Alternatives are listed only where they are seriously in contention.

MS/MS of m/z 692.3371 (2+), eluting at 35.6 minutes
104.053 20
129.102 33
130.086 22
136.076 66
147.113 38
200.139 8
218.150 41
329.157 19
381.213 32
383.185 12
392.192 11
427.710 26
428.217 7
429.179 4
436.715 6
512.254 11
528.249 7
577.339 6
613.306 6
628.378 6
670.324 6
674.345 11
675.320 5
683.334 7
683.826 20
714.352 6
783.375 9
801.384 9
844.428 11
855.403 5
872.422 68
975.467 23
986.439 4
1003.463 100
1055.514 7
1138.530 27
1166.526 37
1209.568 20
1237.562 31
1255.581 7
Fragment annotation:
  104.053 imm M
  129.102 y1-H2O
  130.086 y1-NH3
  136.076 imm Y
  147.113 y1
  200.139 y2-H2O
  218.150 y2
  329.157 b3
  381.213 y3
  392.192 b8-H2O²⁺
  427.710 b9-H2O²⁺
  436.715 b9²⁺
  512.254 y4
  613.306 b6
  670.324 y6
  683.334 prec-H2O²⁺
  683.826 prec-NH3²⁺
  714.352 b7
  783.375 b8-H2O
  801.384 b8
  844.428 a9
  855.403 b9-NH3
  872.422 b9
  975.467 a10
  986.439 b10-NH3
  1003.463 b10
  1055.514 y10
  1138.530 a11
  1166.526 b11
  1209.568 a12
  1237.562 b12
First choice: RGDIGNTSAMYAK (99%)
Theoretical neutral mass: 1382.6612 Da | Mass error: -1.2 ppm | Cleavages seen: 8 of 12 | Source protein: Orotidine 5'-phosphate decarboxylase (pyrF, D8DWV0) | Protein's organism: Segatella baroniae | Order taken from the database: R1-D3, I4-N6

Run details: This sample is of Segatella baroniae B14 origin. Enzyme used for proteolysis: trypsin. The instrument in this experiment was Q Exactive HF; ions were fragmented by HCD.